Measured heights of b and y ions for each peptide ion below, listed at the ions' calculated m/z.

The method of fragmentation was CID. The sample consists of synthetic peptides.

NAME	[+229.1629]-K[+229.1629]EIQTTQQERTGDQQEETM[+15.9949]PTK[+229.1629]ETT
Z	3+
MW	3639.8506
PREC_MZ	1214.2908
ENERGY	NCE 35
716.471, 5 "b2"; 829.555, 2 "b3"
905.514, 7 "y6"; 957.613, 2 "b4"
987.536, 100 "b13^2"; 1049.002, 2 "y16^2"
1052.550, 2 "y7"; 1113.523, 2 "y17^2"
1115.595, 2 "b15^2"; 1153.597, 11 "y8"
1159.709, 5 "b6"; 1180.116, 7 "b16^2"
1244.638, 9 "b17^2"; 1282.640, 2 "y9"
1295.161, 2 "b18^2"; 1368.679, 2 "b19^2"
1544.868, 5 "b9"; 1667.800, 7 "y12"
1710.880, 11 "b23^2"

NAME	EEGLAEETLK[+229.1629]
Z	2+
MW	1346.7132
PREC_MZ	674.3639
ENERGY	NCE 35
259.092, 2 "b2"; 316.114, 6 "b3"
376.276, 100 "y1"; 424.750, 1 "y5^2"
429.198, 9 "b4"; 460.269, 2 "y6^2"
489.360, 90 "y2"; 500.235, 13 "b5"
516.811, 4 "y7^2"; 545.321, 15 "y8^2"
590.407, 68 "y3"; 609.843, 14 "y9^2"
629.278, 18 "b6"; 719.450, 69 "y4"
758.320, 15 "b7"; 848.493, 66 "y5"
859.368, 50 "b8"; 919.530, 57 "y6"
972.452, 27 "b9"; 1032.614, 3 "y7"
1089.635, 5 "y8"

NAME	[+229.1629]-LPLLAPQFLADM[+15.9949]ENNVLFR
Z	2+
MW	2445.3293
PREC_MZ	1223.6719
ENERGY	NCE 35
343.254, 6 "b1"; 553.391, 29 "b3"
666.475, 47 "b4"; 737.512, 94 "b5"
762.426, 12 "y6"; 855.419, 6 "y14^2"
962.624, 6 "b7"; 1038.504, 41 "y8"
1052.548, 41 "y18^2"; 1109.692, 6 "b8"
1153.531, 6 "y9"; 1293.813, 6 "b10"
1408.840, 41 "b11"; 1484.720, 6 "y12"
1709.832, 100 "y14"; 1780.869, 35 "y15"
1893.953, 6 "y16"

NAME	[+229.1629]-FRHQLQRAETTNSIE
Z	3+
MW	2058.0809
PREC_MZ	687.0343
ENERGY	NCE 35
261.145, 3 "y2"; 267.173, 2 "b2^2"
335.703, 2 "b3^2"; 377.239, 2 "b1"
399.732, 3 "b4^2"; 456.274, 5 "b5^2"
520.304, 3 "b6^2"; 533.340, 7 "b2"
563.267, 2 "y5"; 598.354, 9 "b7^2"
633.873, 3 "b8^2"; 664.315, 3 "y6"
670.399, 3 "b3"; 698.394, 14 "b9^2"
748.918, 2 "b10^2"; 763.882, 2 "y13^2"
799.442, 9 "b11^2"; 856.463, 47 "b12^2"
864.395, 3 "y8"; 899.979, 100 "b13^2"
956.521, 48 "b14^2"

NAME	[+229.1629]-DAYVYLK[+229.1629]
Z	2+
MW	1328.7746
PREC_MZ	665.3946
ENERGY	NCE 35
345.197, 57 "b1"; 376.276, 54 "y1"
416.234, 42 "b2"; 489.360, 47 "y2"
579.298, 97 "b3"; 652.423, 100 "y3"
678.366, 63 "b4"; 751.492, 63 "y4"
841.429, 56 "b5"; 914.555, 49 "y5"
954.513, 37 "b6"; 985.592, 49 "y6"

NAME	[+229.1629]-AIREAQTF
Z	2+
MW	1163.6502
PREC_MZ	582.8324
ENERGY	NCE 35
166.086, 3 "y1"; 267.134, 17 "y2"
301.207, 33 "b1"; 350.221, 21 "b4^2"
376.190, 2 "y6^2"; 385.740, 12 "b5^2"
414.291, 16 "b2"; 432.732, 4 "y7^2"
449.769, 53 "b6^2"; 466.230, 1 "y4"
500.293, 100 "b7^2"; 570.393, 7 "b3"
595.272, 1 "y5"; 699.435, 6 "b4"
751.373, 8 "y6"; 770.472, 10 "b5"
864.457, 42 "y7"; 898.531, 18 "b6"
999.578, 3 "b7"

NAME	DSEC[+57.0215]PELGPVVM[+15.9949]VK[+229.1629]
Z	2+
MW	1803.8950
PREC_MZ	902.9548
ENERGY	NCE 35
376.276, 73 "y1"; 475.344, 21 "y2"
487.799, 6 "y7^2"; 492.139, 6 "b4"
544.341, 9 "y8^2"; 622.380, 12 "y3"
657.389, 55 "y10^2"; 718.235, 15 "b6"
721.448, 33 "y4"; 737.404, 18 "y11^2"
801.925, 12 "y12^2"; 820.516, 9 "y5"
831.319, 58 "b7"; 845.441, 12 "y13^2"
888.340, 30 "b8"; 917.569, 42 "y6"
974.591, 100 "y7"; 985.393, 3 "b9"
1084.462, 15 "b10"; 1087.675, 27 "y8"
1183.530, 9 "b11"; 1216.717, 6 "y9"
1313.770, 27 "y10"; 1330.565, 18 "b12"
1429.634, 9 "b13"

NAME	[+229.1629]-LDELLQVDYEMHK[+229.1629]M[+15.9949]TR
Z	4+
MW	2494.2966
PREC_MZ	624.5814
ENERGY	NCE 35
343.254, 2 "b1"; 350.191, 1 "y6^3"
390.734, 2 "y4^2"; 423.202, 1 "y3"
447.560, 9 "y8^3"; 458.281, 3 "b2"
459.263, 8 "y5^2"; 485.902, 5 "y9^3"
518.925, 8 "y10^3"; 524.783, 10 "y6^2"
561.611, 14 "y11^3"; 587.324, 25 "b3"
589.305, 15 "y7^2"; 599.306, 17 "y12^3"
637.001, 1 "y13^3"; 670.836, 31 "y8^2"
680.015, 1 "y14^3"; 691.708, 4 "b13^3"
700.408, 77 "b4"; 718.357, 1 "y15^3"
728.350, 100 "y9^2"; 740.720, 2 "b14^3"
774.402, 3 "b15^3"; 777.884, 96 "y10^2"
780.460, 4 "y4"; 813.492, 28 "b5"
841.913, 63 "y11^2"; 858.429, 5 "b12^2"
898.455, 6 "y12^2"; 941.551, 16 "b6"
1040.619, 1 "b7"; 1155.646, 2 "b8"

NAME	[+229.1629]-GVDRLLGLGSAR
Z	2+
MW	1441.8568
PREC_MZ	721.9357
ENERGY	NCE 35
287.192, 3 "b1"; 386.260, 5 "b2"
390.210, 4 "y4"; 442.282, 2 "b6^2"
470.793, 2 "b7^2"; 471.796, 45 "y9^2"
501.287, 100 "b3"; 503.294, 3 "y5"
527.335, 2 "b8^2"; 529.309, 3 "y10^2"
555.845, 5 "b9^2"; 560.315, 10 "y6"
578.844, 2 "y11^2"; 599.361, 8 "b10^2"
634.880, 27 "b11^2"; 657.388, 14 "b4"
673.399, 7 "y7"; 770.472, 3 "b5"
786.483, 30 "y8"; 883.556, 9 "b6"
940.578, 3 "b7"; 942.584, 49 "y9"
1053.662, 3 "b8"; 1057.611, 1 "y10"
1110.683, 3 "b9"; 1197.715, 2 "b10"
1268.752, 24 "b11"

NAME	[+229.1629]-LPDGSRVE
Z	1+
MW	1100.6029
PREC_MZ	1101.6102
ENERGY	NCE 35
343.254, 2 "b1"; 547.283, 100 "y5"
555.334, 12 "b3"; 612.355, 1 "b4"
699.387, 4 "b5"; 759.363, 9 "y7"
855.489, 24 "b6"; 954.557, 19 "b7"